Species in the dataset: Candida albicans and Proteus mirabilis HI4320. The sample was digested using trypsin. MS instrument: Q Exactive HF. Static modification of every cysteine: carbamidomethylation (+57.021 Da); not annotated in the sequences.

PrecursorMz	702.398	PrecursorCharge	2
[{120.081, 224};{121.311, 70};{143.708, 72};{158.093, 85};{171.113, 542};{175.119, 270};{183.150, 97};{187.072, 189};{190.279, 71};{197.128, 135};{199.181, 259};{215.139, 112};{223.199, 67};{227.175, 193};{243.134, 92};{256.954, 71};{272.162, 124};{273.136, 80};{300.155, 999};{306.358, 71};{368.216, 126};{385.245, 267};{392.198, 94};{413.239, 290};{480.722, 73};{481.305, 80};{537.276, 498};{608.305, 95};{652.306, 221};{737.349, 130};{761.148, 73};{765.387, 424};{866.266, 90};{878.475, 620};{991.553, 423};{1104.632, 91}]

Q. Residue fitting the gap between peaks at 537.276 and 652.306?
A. The spacing comes out at 115.030. That corresponds to aspartate (D), residue mass 115.027.

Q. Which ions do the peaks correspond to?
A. y1 +R 175.119, y4 +QFS 537.276, y5 +D 652.306, y6 +L 765.387, y7 +I 878.475, y8 +I 991.553, y9 +I 1104.632, b2 +LG 171.113, b3 +E 300.155, b4 +I 413.239, y1-NH3 158.093, a3 272.162, a4 385.245, internal GE 187.072, internal II-CO 199.181, internal EI-CO 215.139, internal II 227.175, internal EI 243.134, immonium F 120.081

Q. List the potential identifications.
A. LGEIIILDQFSR, 0.99

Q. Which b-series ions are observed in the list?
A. b2, b3 and b4.